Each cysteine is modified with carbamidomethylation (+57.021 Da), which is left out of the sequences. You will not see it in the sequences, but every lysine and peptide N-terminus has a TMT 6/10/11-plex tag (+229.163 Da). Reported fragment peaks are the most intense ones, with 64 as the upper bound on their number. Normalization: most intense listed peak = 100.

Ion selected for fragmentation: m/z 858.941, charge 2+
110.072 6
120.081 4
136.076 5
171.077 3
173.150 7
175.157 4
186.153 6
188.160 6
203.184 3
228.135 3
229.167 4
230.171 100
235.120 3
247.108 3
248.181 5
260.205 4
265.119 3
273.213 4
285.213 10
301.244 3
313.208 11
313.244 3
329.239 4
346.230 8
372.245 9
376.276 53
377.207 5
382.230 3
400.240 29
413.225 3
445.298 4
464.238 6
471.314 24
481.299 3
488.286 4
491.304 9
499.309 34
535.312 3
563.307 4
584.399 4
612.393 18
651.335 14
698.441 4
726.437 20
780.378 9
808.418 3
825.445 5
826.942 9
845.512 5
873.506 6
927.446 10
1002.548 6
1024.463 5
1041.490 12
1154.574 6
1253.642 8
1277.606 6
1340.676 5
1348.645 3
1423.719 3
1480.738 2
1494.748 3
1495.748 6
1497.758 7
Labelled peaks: y1 = 376.276, y2 = 491.304, y3 = 651.335, y4 = 780.378, y5 = 927.446, y6 = 1041.490, y7 = 1154.574, y8 = 1253.642, y9 = 1340.676, b1 = 377.207, b2 = 464.238, b3 = 563.307, y6-NH3 = 1024.463, b2-CH4SO = 400.240, b3-CH4SO = 499.309, b4-CH4SO = 612.393, b5-CH4SO = 726.437, b6-CH4SO = 873.506, b7-CH4SO = 1002.548, b9-CH4SO = 1277.606, a3 = 535.312, precursor-CH4SO++ = 826.942, Imm-F = 120.081, intact tag = 230.171
Call: M[+15.9949]SVINFECN[+0.9840]K
Match confidence: very high, 99%
Theoretical neutral mass: 1715.8628 Da; Bond coverage: 9 of 9; From protein: Cation-independent mannose-6-phosphate receptor (Igf2r, Q07113); Position in protein: 422-431; Taxon: Mus musculus; Order not shown by the fragments: none

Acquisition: The sample is from Mus musculus. Experimental condition: strain: C57BL/6J; material: pancreatic islets.